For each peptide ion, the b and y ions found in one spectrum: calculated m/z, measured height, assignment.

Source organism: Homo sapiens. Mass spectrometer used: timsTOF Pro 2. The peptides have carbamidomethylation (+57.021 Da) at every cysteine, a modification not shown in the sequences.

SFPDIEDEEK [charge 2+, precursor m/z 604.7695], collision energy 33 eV
(974.431 : 100) y(8)
(762.352 : 90) y(6)
(649.268 : 82) y(5)
(520.225 : 71) y(4)
(689.314 : 68) b(6)
(405.198 : 62) y(3)
(933.384 : 48) b(8)
(560.271 : 44) b(5)
(877.379 : 29) y(7)
(276.155 : 17) y(2)

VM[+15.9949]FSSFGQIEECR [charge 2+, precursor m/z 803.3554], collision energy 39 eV
(1013.476 : 100) b(9)
(593.235 : 95) y(4)
(715.312 : 74) b(6)
(568.244 : 68) b(5)
(481.212 : 66) b(4)
(394.180 : 59) b(3)
(1359.600 : 58) y(11)
(1125.499 : 57) y(9)
(247.111 : 56) b(2)
(464.192 : 54) y(3)
(900.392 : 52) b(8)
(891.399 : 43) y(7)
(1038.467 : 42) y(8)
(706.319 : 38) y(5)
(772.333 : 36) b(7)

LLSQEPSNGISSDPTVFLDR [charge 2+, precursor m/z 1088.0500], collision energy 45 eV
(227.175 : 100) b(2)
(571.309 : 95) b(5)
(847.467 : 89) y(7)
(442.266 : 71) b(4)
(403.230 : 60) y(3)
(550.298 : 50) y(4)
(755.393 : 41) b(7)
(1306.664 : 33) y(12)
(668.361 : 32) b(6)
(1136.558 : 29) y(10)

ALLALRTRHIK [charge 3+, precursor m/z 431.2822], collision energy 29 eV
(554.359 : 100) y(9)^2
(462.299 : 50) y(7)^2
(405.756 : 38) y(6)^2
(654.405 : 33) y(5)
(610.901 : 33) y(10)^2
(497.817 : 25) y(8)^2
(810.506 : 21) y(6)

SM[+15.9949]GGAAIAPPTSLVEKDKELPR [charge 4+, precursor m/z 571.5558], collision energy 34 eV
(756.425 : 100) y(13)^2
(491.192 : 81) b(6)
(804.951 : 66) y(14)^2
(757.420 : 46) y(6)
(707.899 : 43) y(12)^2
(604.276 : 40) b(7)
(514.298 : 32) y(4)
(642.393 : 29) y(5)
(885.515 : 25) y(7)
(385.256 : 23) y(3)
(840.470 : 22) y(15)^2
(657.375 : 21) y(11)^2
(1113.626 : 18) y(9)
(443.261 : 17) y(7)^2
(235.075 : 16) b(2)
(507.783 : 14) y(8)^2
(1313.742 : 13) y(11)
(675.313 : 13) b(8)
(557.317 : 12) y(9)^2
(349.118 : 12) b(4)
(1014.558 : 12) y(8)
(420.155 : 11) b(5)
(1414.790 : 11) y(12)
(613.859 : 10) y(10)^2
(292.096 : 10) b(3)
(321.700 : 9) y(5)^2
(1226.710 : 8) y(10)
(1511.843 : 8) y(13)
(272.172 : 7) y(2)

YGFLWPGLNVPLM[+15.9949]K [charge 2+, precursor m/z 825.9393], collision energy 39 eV
(1170.634 : 100) y(10)
(221.092 : 99) b(2)
(481.245 : 94) b(4)
(603.353 : 75) y(5)
(887.502 : 62) y(8)
(667.324 : 47) b(5)
(368.160 : 39) b(3)
(984.555 : 37) y(9)
(717.396 : 32) y(6)
(504.285 : 25) y(4)
(1283.718 : 11) y(11)

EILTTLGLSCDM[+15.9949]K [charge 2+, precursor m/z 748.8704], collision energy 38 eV
(826.343 : 100) y(7)
(569.206 : 58) y(4)
(671.397 : 58) b(6)
(656.238 : 56) y(5)
(728.419 : 55) b(7)
(769.322 : 52) y(6)
(457.266 : 46) b(4)
(558.313 : 44) b(5)
(1141.523 : 44) y(10)
(243.134 : 42) b(2)
(356.218 : 42) b(3)
(409.175 : 41) y(3)
(939.427 : 35) y(8)
(1254.607 : 32) y(11)
(1040.475 : 26) y(9)
(294.148 : 8) y(2)

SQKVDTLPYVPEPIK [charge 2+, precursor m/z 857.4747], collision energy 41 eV
(682.413 : 100) y(6)
(583.345 : 67) y(5)
(357.250 : 66) y(3)
(443.261 : 61) b(4)
(344.193 : 59) b(3)
(486.292 : 55) y(4)
(942.529 : 53) y(8)
(772.420 : 52) b(7)
(659.336 : 51) b(6)
(1032.536 : 44) b(9)
(558.288 : 42) b(5)
(845.477 : 41) y(7)
(1131.604 : 37) b(10)
(1271.688 : 35) y(11)
(1370.757 : 27) y(12)
(1055.614 : 25) y(9)